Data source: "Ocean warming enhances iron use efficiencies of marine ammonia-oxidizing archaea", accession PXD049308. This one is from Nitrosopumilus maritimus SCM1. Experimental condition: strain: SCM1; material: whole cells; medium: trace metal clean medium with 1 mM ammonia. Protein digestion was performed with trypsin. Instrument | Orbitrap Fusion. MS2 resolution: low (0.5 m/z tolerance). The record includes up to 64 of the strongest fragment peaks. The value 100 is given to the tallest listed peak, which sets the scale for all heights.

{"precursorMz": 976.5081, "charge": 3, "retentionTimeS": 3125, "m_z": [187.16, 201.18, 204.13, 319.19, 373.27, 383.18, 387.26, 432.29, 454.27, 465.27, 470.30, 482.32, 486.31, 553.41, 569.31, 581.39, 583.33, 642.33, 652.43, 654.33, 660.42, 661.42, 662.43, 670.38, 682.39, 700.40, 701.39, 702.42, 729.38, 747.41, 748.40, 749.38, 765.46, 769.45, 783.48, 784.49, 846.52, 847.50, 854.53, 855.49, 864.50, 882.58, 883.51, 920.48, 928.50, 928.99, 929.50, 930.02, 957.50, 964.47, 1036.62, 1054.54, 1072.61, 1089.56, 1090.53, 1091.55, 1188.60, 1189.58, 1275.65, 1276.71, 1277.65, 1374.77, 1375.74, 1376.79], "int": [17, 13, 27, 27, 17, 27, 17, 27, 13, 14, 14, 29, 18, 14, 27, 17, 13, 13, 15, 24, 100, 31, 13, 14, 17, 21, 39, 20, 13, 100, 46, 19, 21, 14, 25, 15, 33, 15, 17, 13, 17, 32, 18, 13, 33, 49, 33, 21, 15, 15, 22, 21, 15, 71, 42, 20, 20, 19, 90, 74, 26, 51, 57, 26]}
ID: VSADITLTVTAPNGNVVSVDQVSPMLDGK (99%)
Mods: none; Formula: C125H211N33O45S; Calculated monoisotopic mass: 2926.4958 Da; Precursor mass error: +2.3 ppm; Share of listed intensity explained: 61%; Protein match: PEFG-CTERM sorting domain-containing protein (Nmar_0344, A9A456); Order taken from the database: V1-S2, A3-D4, T6-L7, T8-T10, P12-V16, D20-Q21, P24-M25, G28-K29
Fragment matches:
204.13 → y_2
319.19 → y_3
432.29 → y_4
660.42 → y_6
747.41 → y_7
846.52 → y_8
1089.56 → y_10
1188.60 → y_11
1275.65 → y_12
1374.77 → y_13
928.50 → y_18^2
964.47 → y_19^2
187.16 → b_2
373.27 → b_4
486.31 → b_5
700.40 → b_7
1072.61 → b_11
642.33 → y_6-H2O
729.38 → y_7-H2O
957.50 → y_9-NH3
569.31 → b_6-H2O
682.39 → b_7-H2O
783.48 → b_8-H2O
882.58 → b_9-H2O
1054.54 → b_11-H2O
661.42 → y_6 iso1
748.40 → y_7 iso1
784.49 → b_8-H2O iso1
847.50 → y_8 iso1
883.51 → b_9-H2O iso1
1090.53 → y_10 iso1
1276.71 → y_12 iso1